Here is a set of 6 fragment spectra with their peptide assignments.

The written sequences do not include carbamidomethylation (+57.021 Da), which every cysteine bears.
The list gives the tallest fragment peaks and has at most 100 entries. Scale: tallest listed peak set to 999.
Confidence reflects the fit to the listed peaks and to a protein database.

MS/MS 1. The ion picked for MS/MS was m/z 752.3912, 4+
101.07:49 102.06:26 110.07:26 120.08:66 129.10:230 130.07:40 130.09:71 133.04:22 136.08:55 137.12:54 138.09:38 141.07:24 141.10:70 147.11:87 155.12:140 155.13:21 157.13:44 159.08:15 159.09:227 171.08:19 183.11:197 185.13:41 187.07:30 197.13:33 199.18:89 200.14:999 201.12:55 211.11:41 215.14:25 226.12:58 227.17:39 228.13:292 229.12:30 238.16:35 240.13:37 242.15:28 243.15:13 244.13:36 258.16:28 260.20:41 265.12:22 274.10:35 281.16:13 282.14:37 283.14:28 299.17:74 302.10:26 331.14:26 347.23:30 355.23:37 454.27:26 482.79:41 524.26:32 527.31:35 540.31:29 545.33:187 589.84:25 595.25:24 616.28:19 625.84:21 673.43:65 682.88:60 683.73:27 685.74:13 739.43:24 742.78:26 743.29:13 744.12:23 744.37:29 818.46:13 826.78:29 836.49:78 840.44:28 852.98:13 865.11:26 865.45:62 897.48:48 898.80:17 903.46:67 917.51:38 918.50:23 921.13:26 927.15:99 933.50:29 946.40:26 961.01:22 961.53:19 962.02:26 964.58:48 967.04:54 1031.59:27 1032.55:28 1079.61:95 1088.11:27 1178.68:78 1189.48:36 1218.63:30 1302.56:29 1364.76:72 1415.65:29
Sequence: NLADDSSENKVENLLWVDKYKPTSLK
Conf.: firm
Modifications: none
Precursor mass error: +0.4 ppm
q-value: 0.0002
Taxon: Homo sapiens
Fragment annotation:
y1	147.11
y2	260.20
y3	347.23
y5	545.33
y6	673.43
y7	836.49
y8	964.58
y8²⁺	482.79
y9	1079.61
y9²⁺	540.31
y10	1178.68
y10²⁺	589.84
y11	1364.76
y11²⁺	682.88
y12²⁺	739.43
y14²⁺	852.98
y15²⁺	917.51
y16²⁺	967.04
y18²⁺	1088.11
y21³⁺	826.78
y22³⁺	865.11
y23³⁺	903.46
y24³⁺	927.15
b2	228.13
b3	299.17
y1-H2O	129.10
y1-NH3	130.09
y5-H2O	527.31
b2-NH3	211.11
b3-H2O	281.16
b3-NH3	282.14
a2	200.14
internal LA-CO	157.13
internal AD-CO	159.08
internal SL-H2O	183.11
internal LA	185.13
internal AD	187.07
internal LL-CO	199.18
internal SL	201.12
internal LL	227.17
internal VE	229.12
internal NK	243.15
internal DK	244.13
internal ADD	302.10
Imm-E	102.06
Imm-Y	136.08
Imm-W	159.09
y22³⁺ M+1	865.45

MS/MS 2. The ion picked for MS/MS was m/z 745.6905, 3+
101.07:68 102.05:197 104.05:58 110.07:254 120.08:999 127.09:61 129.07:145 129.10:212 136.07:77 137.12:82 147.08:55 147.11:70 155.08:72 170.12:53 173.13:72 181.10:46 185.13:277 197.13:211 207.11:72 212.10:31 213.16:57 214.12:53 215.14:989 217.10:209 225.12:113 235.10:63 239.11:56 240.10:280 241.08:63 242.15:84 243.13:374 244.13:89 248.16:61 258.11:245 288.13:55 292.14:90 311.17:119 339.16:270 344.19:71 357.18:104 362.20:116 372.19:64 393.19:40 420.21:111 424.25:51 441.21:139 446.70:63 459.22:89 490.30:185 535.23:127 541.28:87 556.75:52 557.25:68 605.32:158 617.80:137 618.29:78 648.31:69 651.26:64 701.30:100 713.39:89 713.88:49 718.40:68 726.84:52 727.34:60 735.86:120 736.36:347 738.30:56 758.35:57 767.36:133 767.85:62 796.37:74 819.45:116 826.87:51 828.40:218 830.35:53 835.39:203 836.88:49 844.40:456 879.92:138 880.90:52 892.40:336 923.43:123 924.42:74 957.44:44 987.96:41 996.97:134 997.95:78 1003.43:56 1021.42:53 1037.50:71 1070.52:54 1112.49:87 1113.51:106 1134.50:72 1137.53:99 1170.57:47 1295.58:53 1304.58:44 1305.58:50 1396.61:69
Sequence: ELFSAPGHTEESMTIDKNTK
Conf.: firm
Modifications: none
Precursor mass error: -1.3 ppm
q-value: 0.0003
Taxon: Homo sapiens
Fragment annotation:
y1	147.11
y2	248.16
y3	362.20
y4	490.30
y5	605.32
y6	718.40
y7	819.45
y11²⁺	648.31
y13²⁺	767.36
y15²⁺	844.40
y16²⁺	879.92
y17²⁺	923.43
y18²⁺	996.97
b2	243.13
b8²⁺	420.21
y1-H2O	129.10
y3-H2O	344.19
y13-H2O²⁺	758.35
y15-H2O²⁺	835.39
y18-H2O²⁺	987.96
b2-H2O	225.12
b3-H2O	372.19
b4-H2O	459.22
a1	102.05
a2	215.14
internal PG-CO	127.09
internal PG	155.08
internal FS-CO	207.11
internal FS-H2O	217.10
internal FS	235.10
internal HT	239.11
internal PGH	292.14
internal PGHT	393.19
Imm-M	104.05
Imm-H	110.07
Imm-F	120.08

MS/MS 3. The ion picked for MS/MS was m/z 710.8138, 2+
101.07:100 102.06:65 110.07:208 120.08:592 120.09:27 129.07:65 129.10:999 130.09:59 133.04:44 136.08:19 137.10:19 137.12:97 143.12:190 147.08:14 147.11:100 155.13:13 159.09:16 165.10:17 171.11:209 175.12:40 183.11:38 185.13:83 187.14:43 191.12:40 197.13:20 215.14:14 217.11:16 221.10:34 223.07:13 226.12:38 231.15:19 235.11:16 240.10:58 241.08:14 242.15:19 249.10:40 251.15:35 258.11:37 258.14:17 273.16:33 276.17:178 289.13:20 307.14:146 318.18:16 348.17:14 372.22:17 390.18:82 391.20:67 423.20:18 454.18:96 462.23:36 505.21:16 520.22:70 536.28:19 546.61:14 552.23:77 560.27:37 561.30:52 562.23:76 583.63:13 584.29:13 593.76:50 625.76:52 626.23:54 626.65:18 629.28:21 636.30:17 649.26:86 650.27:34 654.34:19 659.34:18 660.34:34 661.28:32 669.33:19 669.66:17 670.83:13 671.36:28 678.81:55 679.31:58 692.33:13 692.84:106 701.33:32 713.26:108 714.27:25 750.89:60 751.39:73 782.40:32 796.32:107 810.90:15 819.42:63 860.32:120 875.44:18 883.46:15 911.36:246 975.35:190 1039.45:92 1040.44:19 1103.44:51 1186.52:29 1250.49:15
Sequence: VAFKDFSGDM(ox)CK
Conf.: firm
Modifications: oxidation on M10
Precursor mass error: -2.3 ppm
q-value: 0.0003
Taxon: Homo sapiens
Fragment annotation:
y1	147.11
y2	307.14
y3	454.18
y5	626.23
y6	713.26
y7	860.32
y8	975.35
y9	1103.44
y9²⁺	552.23
y10²⁺	625.76
y11²⁺	661.28
b2	171.11
b3	318.18
b5	561.30
y1-H2O	129.10
y1-NH3	130.09
y2-H2O	289.13
y3-CH4SO	390.18
y6-CH4SO	649.26
y7-CH4SO	796.32
y8-CH4SO	911.36
y9-CH4SO	1039.45
y9-CH4SO²⁺	520.22
y10-CH4SO	1186.52
y10-CH4SO²⁺	593.76
y11-CH4SO²⁺	629.28
a2	143.12
parent-CH4SO²⁺	678.81
internal FKD	391.20
internal AFKD	462.23
Imm-F	120.08
Imm-C(cam)	133.04
parent-CH4SO²⁺ M+1	679.31

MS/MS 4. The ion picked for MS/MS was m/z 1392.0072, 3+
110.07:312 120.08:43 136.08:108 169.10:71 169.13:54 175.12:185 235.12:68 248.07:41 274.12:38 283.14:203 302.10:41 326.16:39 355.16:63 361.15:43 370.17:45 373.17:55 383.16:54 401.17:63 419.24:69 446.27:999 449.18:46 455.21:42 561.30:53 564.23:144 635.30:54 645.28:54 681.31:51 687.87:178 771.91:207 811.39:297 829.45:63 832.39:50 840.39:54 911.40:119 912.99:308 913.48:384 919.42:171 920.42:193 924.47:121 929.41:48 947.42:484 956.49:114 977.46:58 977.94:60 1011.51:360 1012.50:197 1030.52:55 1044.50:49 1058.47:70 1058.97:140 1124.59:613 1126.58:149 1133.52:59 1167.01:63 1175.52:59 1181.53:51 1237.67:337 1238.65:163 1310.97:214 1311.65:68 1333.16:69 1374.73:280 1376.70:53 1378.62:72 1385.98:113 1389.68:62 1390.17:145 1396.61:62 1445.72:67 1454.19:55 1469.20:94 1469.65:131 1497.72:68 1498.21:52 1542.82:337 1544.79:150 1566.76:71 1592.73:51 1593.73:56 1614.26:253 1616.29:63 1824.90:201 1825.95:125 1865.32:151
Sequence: EDGVYVFHPHSQPVSCLYFSPANPAHILSLSYDGTLR
Conf.: firm
Modifications: only the fixed ones
Precursor mass error: -1.4 ppm
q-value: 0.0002
Taxon: Homo sapiens
Fragment annotation:
y1	175.12
y4	446.27
y5	561.30
y7	811.39
y8	924.47
y9	1011.51
y10	1124.59
y11	1237.67
y12	1374.73
y12²⁺	687.87
y14	1542.82
y14²⁺	771.91
y17²⁺	912.99
y18²⁺	956.49
y25²⁺	1389.68
b3	302.10
b4	401.17
b5	564.23
b8	947.42
b9	1044.50
b10	1181.53
b12	1396.61
b14	1592.73
b15²⁺	840.39
b16²⁺	920.42
b18²⁺	1058.47
b20²⁺	1175.52
b26²⁺	1469.20
b4-H2O	383.16
b6-H2O	645.28
b8-H2O	929.41
b12-H2O	1378.62
b16-H2O²⁺	911.40
b20-NH3²⁺	1167.01
a4	373.17
a8	919.42
parent-H2O³⁺	1385.98
internal PA	169.10
internal HP	235.12
internal SC	248.07
internal CL	274.12
internal PAN	283.14
internal SCL	361.15
internal SPAN	370.17
internal PAHI	419.24
Imm-H	110.07
Imm-F	120.08
Imm-Y	136.08
y17²⁺ M+1	913.48
b18²⁺ M+1	1058.97
y25²⁺ M+1	1390.17
b14 M+1	1593.73

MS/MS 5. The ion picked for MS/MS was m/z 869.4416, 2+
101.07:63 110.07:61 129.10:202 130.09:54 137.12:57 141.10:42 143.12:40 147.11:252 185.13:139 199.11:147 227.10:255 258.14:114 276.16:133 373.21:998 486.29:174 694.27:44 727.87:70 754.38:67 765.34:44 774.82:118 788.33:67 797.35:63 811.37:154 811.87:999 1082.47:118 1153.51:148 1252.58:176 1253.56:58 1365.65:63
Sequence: AETQNTHSNVAVIPEK
Conf.: good
Modifications: none
Precursor mass error: -0.4 ppm
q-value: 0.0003
Taxon: Homo sapiens
Fragment annotation:
y1	147.11
y2	276.16
y3	373.21
y4	486.29
b10	1082.47
b11	1153.51
b12	1252.58
b13	1365.65
y1-H2O	129.10
y1-NH3	130.09
y2-H2O	258.14
internal PE-CO	199.11
internal PE	227.10
Imm-Q	101.07
Imm-H	110.07

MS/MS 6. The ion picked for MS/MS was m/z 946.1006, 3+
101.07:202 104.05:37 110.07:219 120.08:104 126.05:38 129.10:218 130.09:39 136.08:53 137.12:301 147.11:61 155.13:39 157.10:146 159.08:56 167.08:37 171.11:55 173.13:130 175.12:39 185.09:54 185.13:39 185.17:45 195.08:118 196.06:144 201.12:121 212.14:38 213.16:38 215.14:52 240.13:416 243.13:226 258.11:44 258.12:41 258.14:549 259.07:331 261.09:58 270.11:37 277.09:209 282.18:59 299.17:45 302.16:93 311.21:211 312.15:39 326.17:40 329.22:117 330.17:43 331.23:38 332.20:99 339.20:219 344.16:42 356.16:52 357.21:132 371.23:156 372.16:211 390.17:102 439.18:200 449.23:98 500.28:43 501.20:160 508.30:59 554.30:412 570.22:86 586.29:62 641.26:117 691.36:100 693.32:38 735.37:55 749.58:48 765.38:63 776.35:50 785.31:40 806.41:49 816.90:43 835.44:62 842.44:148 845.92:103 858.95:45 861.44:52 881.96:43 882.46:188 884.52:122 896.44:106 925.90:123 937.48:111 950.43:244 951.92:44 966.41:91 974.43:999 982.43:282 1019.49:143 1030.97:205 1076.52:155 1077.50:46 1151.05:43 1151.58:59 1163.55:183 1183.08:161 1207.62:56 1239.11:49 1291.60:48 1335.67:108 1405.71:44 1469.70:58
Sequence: EM(ox)LESAVLPPEDMSQSGPSGSHPQGPR
Conf.: good
Modifications: oxidation on M2
Precursor mass error: -0.1 ppm
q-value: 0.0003
Taxon: Homo sapiens
Fragment annotation:
y1	175.12
y5	554.30
y6	691.36
y10	1019.49
y11	1076.52
y12	1163.55
y13	1291.60
y18²⁺	925.90
y19²⁺	974.43
y20²⁺	1030.97
b2	277.09
b3	390.17
b7	776.35
y23-NH3²⁺	1151.05
b2-H2O	259.07
b3-CH4SO	326.17
b3-H2O	372.16
b4-H2O	501.20
internal SAV-H2O	240.13
internal SAV	258.14
internal LES-H2O	312.15
internal LES	330.17
internal SAVL	371.23
internal PPED	439.18
internal PPEDM	570.22
Imm-Q	101.07
Imm-M	104.05
Imm-H	110.07

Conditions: The origin of the sample is Homo sapiens. SILAC-labelled 293T nuclear extract; pull-down with biotinylated H2A or H2AK119ub1 mononucleosomes on streptavidin beads; light and heavy eluates combined, in-gel digested; nano-LC-MS/MS on Easy nLC 1000 with Q Exactive. The sample: strain: HEK293T; material: nuclear extract pull-down; extract: mononucleosome pull-down, in-gel digest; bait: H2AK119ub1 mononucleosome and unmodified H2A mononucleosome mixed. Peptides were generated by digestion with trypsin. Note that the data were acquired on Q Exactive with HCD fragmentation.